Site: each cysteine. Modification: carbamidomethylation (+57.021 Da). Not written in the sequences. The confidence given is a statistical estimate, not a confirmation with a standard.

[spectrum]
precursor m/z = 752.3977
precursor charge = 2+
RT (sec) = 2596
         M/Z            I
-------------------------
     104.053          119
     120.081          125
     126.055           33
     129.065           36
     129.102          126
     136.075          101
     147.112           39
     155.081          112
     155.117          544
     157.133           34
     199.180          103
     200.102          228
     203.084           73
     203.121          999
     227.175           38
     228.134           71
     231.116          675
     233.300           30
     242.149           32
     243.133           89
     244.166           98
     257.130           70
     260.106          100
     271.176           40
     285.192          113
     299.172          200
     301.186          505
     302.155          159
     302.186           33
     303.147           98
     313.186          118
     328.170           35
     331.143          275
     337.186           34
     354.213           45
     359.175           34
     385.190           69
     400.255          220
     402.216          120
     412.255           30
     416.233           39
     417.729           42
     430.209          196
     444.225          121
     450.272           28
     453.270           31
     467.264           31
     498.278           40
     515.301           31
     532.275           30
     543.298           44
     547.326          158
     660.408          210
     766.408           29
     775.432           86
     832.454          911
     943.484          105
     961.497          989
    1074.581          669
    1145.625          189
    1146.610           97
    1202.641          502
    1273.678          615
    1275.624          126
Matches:
- VMAGALEGDLFVGPK 99%
Mods: none
Elemental formula: C68H110N16O20S
Calculated monoisotopic mass: 1502.7803 Da
Error: +0.4 ppm
Intensity explained: 79%
Bond coverage: 13 of 14
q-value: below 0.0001
Protein match: Beta-centractin (NEZAVI_LOCUS8574, A0A9P0HBS6)
Residues: 47-61
Ion assignments: 104.053 -> imm M, 120.081 -> imm F, 129.065 -> AG internal, 129.102 -> y1-H2O, 147.112 -> y1, 155.081 -> GP internal, 200.102 -> AGA internal, 203.084 -> MA internal, 203.121 -> a2, 231.116 -> b2, 242.149 -> GAL internal, 243.133 -> LE internal, 244.166 -> y2, 260.106 -> MAG internal, 301.186 -> y3, 302.155 -> b3, 313.186 -> AGAL internal, 331.143 -> MAGA internal, 359.175 -> b4, 400.255 -> y4, 402.216 -> a5, 430.209 -> b5, 515.301 -> a6, 543.298 -> b6, 547.326 -> y5, 660.408 -> y6, 775.432 -> y7, 832.454 -> y8, 943.484 -> y9-H2O, 961.497 -> y9, 1074.581 -> y10, 1145.625 -> y11, 1202.641 -> y12, 1273.678 -> y13

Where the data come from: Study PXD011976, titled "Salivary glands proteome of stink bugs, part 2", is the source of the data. Biological source: Nezara viridula. The sample: material: salivary glands; sex and stage: mature female; extract: soluble protein extract, trypsin digest. Peptides were generated by digestion with trypsin. The instrument was Q Exactive Plus.